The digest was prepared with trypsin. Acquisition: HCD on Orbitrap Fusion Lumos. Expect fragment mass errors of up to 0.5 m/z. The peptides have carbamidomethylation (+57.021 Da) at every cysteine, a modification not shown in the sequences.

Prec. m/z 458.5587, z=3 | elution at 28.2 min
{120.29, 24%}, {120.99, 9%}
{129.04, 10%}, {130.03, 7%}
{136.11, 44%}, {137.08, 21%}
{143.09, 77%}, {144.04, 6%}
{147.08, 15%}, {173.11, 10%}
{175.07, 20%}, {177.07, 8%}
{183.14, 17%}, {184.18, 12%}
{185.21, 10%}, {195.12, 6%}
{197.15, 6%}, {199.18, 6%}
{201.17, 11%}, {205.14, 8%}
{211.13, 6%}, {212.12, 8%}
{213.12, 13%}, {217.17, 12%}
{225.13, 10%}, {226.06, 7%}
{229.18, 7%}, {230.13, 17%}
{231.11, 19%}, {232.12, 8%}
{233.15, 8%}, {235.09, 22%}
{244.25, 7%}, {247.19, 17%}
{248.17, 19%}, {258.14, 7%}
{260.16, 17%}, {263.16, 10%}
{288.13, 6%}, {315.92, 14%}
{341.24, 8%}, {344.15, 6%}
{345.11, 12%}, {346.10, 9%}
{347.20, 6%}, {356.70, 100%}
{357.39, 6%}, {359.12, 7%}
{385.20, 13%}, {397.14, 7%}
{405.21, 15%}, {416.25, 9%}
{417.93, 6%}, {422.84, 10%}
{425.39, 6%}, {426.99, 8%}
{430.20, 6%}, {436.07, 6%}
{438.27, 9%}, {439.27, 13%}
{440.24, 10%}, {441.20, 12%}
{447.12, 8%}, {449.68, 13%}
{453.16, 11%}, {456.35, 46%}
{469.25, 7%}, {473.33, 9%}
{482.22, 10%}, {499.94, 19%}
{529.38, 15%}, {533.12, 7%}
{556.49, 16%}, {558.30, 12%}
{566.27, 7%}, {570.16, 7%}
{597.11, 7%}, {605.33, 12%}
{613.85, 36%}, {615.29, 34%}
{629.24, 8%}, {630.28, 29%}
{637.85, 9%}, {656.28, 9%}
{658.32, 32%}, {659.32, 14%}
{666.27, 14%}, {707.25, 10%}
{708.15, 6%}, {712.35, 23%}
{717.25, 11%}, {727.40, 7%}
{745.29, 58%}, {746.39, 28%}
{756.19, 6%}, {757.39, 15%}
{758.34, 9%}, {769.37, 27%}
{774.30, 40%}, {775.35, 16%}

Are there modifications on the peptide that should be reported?
No.

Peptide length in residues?
12 residues.

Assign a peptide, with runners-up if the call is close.
FDLSHGSPQMVR [0.99]

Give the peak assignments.
175.07: y1, 235.09: a2, 263.16: b2, 405.21: y3, 456.35: y8^2+, 499.94: y9^2+, 533.12: y4, 556.49: y10^2+, 613.85: y11^2+, 630.28: y5, 717.25: y6, 774.30: y7, 775.35: y7 isotope

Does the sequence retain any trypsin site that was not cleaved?
No.

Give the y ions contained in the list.
y1, y3, y4, y5, y6, y7, y8, y9, y10 and y11.

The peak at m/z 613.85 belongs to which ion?
The peak at m/z 613.85 is assigned to y11^2+, which represents the last 11 residues (DLSHGSPQMVR), charge 2+.